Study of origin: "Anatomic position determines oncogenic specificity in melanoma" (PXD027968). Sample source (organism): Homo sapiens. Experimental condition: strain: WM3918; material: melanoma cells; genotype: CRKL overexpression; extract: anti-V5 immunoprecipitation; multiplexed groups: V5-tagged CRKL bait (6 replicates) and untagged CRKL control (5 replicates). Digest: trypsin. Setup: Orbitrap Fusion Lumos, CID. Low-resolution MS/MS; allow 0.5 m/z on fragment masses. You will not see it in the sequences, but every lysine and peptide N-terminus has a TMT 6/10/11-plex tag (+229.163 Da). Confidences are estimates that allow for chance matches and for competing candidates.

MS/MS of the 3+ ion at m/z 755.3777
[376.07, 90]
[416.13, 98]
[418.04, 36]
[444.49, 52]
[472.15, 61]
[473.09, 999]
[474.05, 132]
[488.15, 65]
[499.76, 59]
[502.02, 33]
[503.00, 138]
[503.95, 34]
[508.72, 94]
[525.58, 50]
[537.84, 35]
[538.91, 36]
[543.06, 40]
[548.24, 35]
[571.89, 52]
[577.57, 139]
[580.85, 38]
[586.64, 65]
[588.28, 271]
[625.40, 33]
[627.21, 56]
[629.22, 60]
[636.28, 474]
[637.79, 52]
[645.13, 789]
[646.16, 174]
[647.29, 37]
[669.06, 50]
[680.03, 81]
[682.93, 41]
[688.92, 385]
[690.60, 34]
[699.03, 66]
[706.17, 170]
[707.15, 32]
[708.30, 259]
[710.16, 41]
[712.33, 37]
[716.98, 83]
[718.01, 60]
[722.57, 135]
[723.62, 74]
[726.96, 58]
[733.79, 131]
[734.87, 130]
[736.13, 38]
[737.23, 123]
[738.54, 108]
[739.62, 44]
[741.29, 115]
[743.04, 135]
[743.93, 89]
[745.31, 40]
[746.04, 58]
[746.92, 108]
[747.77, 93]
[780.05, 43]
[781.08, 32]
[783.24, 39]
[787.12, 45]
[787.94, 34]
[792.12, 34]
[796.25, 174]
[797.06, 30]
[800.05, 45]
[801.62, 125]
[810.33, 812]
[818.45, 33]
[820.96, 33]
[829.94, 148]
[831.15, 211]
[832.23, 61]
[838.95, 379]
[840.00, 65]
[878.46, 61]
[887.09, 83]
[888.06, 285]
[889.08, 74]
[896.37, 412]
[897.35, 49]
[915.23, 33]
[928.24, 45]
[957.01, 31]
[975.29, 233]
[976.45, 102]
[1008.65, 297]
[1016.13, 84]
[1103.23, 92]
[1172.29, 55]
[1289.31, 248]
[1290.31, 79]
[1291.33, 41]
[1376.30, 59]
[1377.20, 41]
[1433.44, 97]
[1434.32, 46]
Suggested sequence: TSPNGNDTSSVSGWGDPK
Probability: 0.99
PTMs: only the fixed ones; Calculated monoisotopic mass: 2263.1122 Da; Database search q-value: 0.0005; Taxon: Homo sapiens; Observed mass: 2263.111 Da; Order not shown by the fragments: T1-S2, P3-N4, G5-N6, S10-V11
Fragment annotation: 473.09 y2; 810.33 b14^2; 645.13 y4; 636.28 b11-18^2; 896.37 b16^2; 688.92 b12^2; 838.95 b15^2; 588.28 y3; 708.30 b13-18^2; 1289.31 b11; 975.29 y7; 831.15 y5; 646.16 y4 M+1; 829.94 b15-18^2; 474.05 y2 M+1; 976.45 y7 M+1; 416.13 y5^2; 1433.44 b13; 508.72 b8^2; 1103.23 b9; 376.07 y1; 1016.13 b8; 716.98 b13^2; 887.09 b16-18^2 or a7; 1290.31 b11 M+1; 832.23 y5 M+1; 629.22 b4; 1376.30 b12; 627.21 y4-18; 1434.32 b13 M+1; 800.05 b6; 1377.20 b12 M+1; 418.04 b2; 915.23 b7